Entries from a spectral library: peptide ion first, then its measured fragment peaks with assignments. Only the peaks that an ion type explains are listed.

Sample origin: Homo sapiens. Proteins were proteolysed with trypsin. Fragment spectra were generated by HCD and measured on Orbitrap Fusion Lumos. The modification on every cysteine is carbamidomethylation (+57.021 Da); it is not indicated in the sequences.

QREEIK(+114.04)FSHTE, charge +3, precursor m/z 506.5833
148.060 12 y1
225.098 19 int(SH)
249.108 35 y2
368.158 17 y3-H2O
372.167 15 int(FSH)
386.167 32 y3
431.706 11 y6++
455.193 24 y4-H2O
473.204 39 y4
515.260 14 a4
526.228 21 b4-NH3
543.253 100 b4
602.258 31 y5-H2O
620.269 78 y5
656.339 79 b5
862.406 28 y6
Posterior probability: 0.99